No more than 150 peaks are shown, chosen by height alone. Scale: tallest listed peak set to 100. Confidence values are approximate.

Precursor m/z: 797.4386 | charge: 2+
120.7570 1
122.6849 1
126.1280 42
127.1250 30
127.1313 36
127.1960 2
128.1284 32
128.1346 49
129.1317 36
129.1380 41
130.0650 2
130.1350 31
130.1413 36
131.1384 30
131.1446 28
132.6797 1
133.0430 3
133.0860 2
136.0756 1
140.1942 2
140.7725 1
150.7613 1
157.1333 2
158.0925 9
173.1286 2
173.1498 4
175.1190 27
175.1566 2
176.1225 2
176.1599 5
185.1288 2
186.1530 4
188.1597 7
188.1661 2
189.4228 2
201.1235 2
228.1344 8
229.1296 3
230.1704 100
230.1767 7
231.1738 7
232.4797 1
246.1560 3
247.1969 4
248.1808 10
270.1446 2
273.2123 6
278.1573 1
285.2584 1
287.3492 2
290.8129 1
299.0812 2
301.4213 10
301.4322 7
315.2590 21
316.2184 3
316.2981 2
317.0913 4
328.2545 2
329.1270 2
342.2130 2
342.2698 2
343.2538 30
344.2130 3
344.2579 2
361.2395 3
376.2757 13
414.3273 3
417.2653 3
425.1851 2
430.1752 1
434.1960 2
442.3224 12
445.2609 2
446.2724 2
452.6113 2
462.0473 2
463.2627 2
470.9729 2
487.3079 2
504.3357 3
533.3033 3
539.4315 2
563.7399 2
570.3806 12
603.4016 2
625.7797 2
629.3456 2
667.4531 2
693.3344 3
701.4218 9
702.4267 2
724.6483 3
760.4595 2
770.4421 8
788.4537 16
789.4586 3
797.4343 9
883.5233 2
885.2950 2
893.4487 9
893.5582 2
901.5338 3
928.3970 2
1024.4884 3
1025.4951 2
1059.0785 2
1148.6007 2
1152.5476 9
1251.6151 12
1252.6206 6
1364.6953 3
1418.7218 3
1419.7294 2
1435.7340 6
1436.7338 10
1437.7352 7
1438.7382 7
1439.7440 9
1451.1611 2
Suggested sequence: (tmt)-LVQMSIC(cam)SSLAR
Posterior probability: 0.99
Modified residues: a TMT 6/10/11-plex tag on the N-terminus and carbamidomethylation on C7 | Chemical formula: C64[13C]4H121N18[15N]O20S2 | Backbone bonds with an ion: 10 of 11 | Source protein: 3'(2'),5'-bisphosphate nucleotidase 1 (Bpnt1, Q9Z0S1) | Species: Mus musculus
Ion assignments:
y1 +R	175.1190
y2 +A	246.1560
y4 +SL	446.2724
y5 +S	533.3033
y6 +C(cam)	693.3344
y8 +SI	893.4487
y9 +M	1024.4884
y10 +Q	1152.5476
y11 +V	1251.6151
b1 +(tmt)-L	343.2538
b2 +V	442.3224
b3 +Q	570.3806
b4 +M	701.4218
b5 +S	788.4537
b6 +I	901.5338
b8 +C(cam)S	1148.6007
y1-NH3	158.0925
y2-NH3	229.1296
y3-NH3	342.2130
b5-H2O	770.4421
b6-H2O	883.5233
a1	315.2590
a2	414.3273
a5	760.4595
precursor++	797.4343
imm C(cam)	133.0430
whole tag	230.1704
reporter	126.1280
reporter	127.1250
reporter	127.1313
reporter	128.1284
reporter	128.1346
reporter	129.1317
reporter	129.1380
reporter	130.1350
reporter	130.1413
reporter	131.1384
reporter	131.1446
y1 isotope	176.1225
whole tag isotope	231.1738
b1 isotope	344.2579
b4 isotope	702.4267
b5 isotope	789.4586
y9 isotope	1025.4951
y11 isotope	1252.6206

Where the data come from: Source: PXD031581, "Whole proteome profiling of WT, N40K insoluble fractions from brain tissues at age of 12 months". The sample derives from Mus musculus. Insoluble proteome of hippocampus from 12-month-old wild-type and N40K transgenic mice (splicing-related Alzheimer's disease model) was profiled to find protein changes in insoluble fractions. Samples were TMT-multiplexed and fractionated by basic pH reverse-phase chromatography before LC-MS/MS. Conditions of this sample: run type: fraction series; material: hippocampus; time: 12 months of age; extract: RIPA-insoluble fraction (8 M urea, 2% SDS); tmt mix: wild type and N40K transgenic; fraction: 32. The proteins were cleaved with trypsin. Fragmentation by HCD; spectra measured on Q Exactive HF.